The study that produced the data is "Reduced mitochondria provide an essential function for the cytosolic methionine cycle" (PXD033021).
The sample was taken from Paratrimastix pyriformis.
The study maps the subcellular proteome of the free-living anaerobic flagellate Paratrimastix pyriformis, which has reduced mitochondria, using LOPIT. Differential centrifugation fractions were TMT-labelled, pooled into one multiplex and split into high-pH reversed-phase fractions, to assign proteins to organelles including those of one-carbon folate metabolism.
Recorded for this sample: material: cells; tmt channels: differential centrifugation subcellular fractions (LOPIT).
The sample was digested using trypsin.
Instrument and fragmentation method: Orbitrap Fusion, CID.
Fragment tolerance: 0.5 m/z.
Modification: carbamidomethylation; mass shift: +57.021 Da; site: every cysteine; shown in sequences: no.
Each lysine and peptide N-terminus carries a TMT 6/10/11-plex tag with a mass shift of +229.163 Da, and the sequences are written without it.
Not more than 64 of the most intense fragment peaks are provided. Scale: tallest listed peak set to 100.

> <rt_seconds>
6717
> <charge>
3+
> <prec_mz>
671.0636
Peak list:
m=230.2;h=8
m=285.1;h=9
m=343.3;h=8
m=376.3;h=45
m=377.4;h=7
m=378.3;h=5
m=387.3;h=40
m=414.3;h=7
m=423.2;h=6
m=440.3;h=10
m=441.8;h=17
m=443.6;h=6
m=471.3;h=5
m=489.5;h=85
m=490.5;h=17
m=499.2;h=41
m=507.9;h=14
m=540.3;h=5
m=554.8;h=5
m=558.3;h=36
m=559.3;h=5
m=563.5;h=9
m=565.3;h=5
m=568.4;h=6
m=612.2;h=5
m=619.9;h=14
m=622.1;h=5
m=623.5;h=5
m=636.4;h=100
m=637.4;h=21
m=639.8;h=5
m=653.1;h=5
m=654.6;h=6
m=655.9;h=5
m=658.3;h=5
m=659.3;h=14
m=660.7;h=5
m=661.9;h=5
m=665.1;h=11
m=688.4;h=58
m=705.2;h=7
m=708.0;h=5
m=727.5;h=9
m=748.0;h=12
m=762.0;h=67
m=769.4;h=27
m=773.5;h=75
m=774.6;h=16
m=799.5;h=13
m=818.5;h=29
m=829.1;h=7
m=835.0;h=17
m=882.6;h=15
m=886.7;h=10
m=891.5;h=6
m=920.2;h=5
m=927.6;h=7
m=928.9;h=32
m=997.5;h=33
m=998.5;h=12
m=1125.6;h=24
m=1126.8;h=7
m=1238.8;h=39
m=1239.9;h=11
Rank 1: LAGSPNLDQIHFIK
Estimated confidence: high
PTMs: only the fixed ones
Molecular formula: C87[13C]8H153N21[15N]2O24
Calculated mass: 2010.1668 Da
Bond coverage: 11 of 13
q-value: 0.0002
Protein: CCT-beta (PAPYR_4665, A0ABQ8UPV6)
Protein positions: 184-197
Protein's organism: Paratrimastix pyriformis
Observed mass: 2010.169 Da
Residues whose order the peaks leave open: G3-S4, P5-N6
Peak assignments: 636.4 (y3), 489.5 (y2), 773.5 (y4), 762.0 (b12^2), 688.4 (b11^2), 376.3 (y1), 499.2 (b8^2), 387.3 (y4^2), 1238.8 (b10), 558.3 (b4), 997.5 (b8), 818.5 (b13^2), 769.4 (b6), 1125.6 (b9), 441.8 (b7^2), 835.0 (y13^2), 490.5 (y2 iso1), 774.6 (y4 iso1), 882.6 (b7), 507.9 (y6^2), 619.9 (b10^2), 799.5 (y12^2), 998.5 (b8 iso1), 665.1 (precursor-18^3), 1239.9 (b10 iso1), 886.7 (y5), 563.5 (b9^2), 727.5 (y10^2), 343.3 (b1), 1126.8 (b9 iso1), 377.4 (y1 iso1), 414.3 (b2), 565.3 (y7^2), 540.3 (b4-18), 622.1 (y8^2), 559.3 (b4 iso1)